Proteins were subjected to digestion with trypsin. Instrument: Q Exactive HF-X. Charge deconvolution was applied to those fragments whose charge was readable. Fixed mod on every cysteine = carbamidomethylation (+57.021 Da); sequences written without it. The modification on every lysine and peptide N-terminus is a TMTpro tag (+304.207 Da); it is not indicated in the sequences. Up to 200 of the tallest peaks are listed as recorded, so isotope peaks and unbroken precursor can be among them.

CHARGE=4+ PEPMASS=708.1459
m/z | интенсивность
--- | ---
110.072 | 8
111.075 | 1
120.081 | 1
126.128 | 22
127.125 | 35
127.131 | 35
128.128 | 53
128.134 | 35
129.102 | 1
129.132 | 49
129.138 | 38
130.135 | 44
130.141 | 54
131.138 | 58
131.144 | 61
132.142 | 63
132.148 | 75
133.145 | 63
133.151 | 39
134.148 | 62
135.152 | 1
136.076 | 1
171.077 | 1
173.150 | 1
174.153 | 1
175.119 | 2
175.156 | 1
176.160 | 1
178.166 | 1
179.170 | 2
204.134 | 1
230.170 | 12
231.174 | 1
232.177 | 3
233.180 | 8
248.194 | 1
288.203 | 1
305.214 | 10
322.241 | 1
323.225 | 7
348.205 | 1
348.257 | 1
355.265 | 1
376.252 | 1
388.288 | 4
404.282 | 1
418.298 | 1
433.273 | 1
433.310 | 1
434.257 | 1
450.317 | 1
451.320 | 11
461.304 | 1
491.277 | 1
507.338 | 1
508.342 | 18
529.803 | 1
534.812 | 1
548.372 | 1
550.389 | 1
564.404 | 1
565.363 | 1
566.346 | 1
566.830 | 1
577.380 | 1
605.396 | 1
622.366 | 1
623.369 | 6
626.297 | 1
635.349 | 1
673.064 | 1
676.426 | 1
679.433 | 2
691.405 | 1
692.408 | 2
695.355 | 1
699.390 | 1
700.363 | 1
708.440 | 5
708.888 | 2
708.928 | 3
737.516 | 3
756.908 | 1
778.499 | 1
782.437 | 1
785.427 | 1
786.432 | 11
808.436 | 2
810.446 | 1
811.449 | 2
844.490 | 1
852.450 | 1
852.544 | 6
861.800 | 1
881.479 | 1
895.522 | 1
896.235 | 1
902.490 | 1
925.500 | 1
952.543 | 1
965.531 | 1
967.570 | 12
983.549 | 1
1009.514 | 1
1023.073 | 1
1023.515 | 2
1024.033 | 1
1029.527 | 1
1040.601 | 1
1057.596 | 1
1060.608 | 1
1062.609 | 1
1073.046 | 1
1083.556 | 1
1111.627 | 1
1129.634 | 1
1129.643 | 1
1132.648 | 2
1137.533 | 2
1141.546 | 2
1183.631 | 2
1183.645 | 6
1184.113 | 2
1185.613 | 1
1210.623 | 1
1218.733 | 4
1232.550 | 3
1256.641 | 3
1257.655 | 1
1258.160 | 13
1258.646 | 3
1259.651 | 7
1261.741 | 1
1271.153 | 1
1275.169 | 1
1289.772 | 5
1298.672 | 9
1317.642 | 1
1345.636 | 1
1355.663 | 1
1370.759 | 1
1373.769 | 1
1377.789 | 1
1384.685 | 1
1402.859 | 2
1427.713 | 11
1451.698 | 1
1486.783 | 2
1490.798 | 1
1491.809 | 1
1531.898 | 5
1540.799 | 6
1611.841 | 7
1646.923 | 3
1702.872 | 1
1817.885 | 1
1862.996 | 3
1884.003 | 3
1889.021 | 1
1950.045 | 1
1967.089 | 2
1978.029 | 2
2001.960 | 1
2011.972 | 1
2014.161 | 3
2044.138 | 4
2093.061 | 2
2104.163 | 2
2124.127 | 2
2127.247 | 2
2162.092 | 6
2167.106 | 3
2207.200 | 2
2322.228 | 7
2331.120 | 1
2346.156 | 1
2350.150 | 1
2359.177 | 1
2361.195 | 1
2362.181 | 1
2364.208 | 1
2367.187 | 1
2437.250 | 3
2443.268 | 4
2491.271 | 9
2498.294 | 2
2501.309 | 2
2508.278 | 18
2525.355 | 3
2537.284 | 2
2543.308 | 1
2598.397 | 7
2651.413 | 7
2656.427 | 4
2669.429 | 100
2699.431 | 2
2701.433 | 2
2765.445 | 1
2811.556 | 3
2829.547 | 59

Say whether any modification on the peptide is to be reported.
Modifications to report: none.

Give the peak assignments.
y1 (451.320) | y2 (508.342) | y3 (623.369) | y4 (786.432) | y5 (1218.733) | y6 (1289.772) | y7 (1402.859) | y8 (1531.898) | y9 (1646.923) | y10 2+ (881.479) | y11 (1862.996) | y12 (1978.029) | y13 (2093.061) | b1 (737.516) | b2 (852.544) | b3 (967.570) | b4 2+ (534.812) | b5 (1183.645) | b6 (1298.672) | b7 (1427.713) | b8 (1540.799) | b9 (1611.841) | b10 (2044.138) | b11 (2207.200) | b12 (2322.228) | y1-H2O (433.310) | precursor (2829.547) | internal AKYD (782.437) | Y immonium (136.076) | whole tag (305.214) | reporter ion (126.128) | reporter ion (127.125) | reporter ion (127.131) | reporter ion (128.128) | reporter ion (128.134) | reporter ion (129.132) | reporter ion (129.138) | reporter ion (130.135) | reporter ion (130.141) | reporter ion (131.138) | reporter ion (131.144) | reporter ion (132.142) | reporter ion (132.148) | reporter ion (133.145) | reporter ion (133.151) | reporter ion (134.148) | reporter ion (135.152)

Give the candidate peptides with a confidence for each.
KDDTDDEIAKYDGK, 0.99